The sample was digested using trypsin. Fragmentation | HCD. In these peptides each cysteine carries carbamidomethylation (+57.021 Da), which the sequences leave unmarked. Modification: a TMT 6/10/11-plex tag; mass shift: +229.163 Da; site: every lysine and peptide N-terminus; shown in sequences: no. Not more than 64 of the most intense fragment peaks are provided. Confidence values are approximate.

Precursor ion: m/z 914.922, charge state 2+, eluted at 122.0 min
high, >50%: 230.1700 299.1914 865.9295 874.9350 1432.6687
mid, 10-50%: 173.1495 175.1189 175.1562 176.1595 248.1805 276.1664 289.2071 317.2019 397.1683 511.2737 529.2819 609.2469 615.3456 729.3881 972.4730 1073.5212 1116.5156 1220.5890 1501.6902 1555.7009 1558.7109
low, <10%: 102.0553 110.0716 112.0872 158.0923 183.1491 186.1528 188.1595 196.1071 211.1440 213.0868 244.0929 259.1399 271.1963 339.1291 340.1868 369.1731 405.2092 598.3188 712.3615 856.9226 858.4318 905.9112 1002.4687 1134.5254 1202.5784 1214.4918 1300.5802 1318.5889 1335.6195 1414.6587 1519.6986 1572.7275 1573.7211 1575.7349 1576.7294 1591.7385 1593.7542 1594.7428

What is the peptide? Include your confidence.
S(ph)PDFTNENPLETR (0.99)

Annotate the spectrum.
prec-H3PO4(2+) = 865.9295, intact tag = 230.1700, y12 = 1432.6687, y2 = 276.1664, y10 = 1220.5890, b1 = 397.1683, y1 = 175.1189, y5 = 615.3456, y6 = 729.3881, y9 = 1073.5212, b3 = 609.2469, y8 = 972.4730, b3-H3PO4 = 511.2737, b8-H3PO4 = 1116.5156, a1 = 369.1731, y5-NH3 = 598.3188, int(PLE) = 340.1868, y6-NH3 = 712.3615, y11 = 1335.6195, int(PL-CO) = 183.1491, y12-H2O = 1414.6587, y1-NH3 = 158.0923, int(PL) = 211.1440, prec-H2O(2+) = 905.9112, b8 = 1214.4918, y7 = 858.4318, y10-H2O = 1202.5784, y2-NH3 = 259.1399, y11-NH3 = 1318.5889, imm E = 102.0553, imm R-NH3 = 112.0872, y3 = 405.2092, b7-H3PO4 = 1002.4687, int(NE) = 244.0929, int(PD) = 213.0868

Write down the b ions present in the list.
b1, b3 and b8.

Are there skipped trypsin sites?
Missed cleavages: none.

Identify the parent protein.
Sodium/potassium-transporting ATPase subunit alpha-1 (Atp1a1, Q8VDN2), residues 228 to 240.

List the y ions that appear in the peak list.
y1, y2, y3, y5, y6, y7, y8, y9, y10, y11 and y12.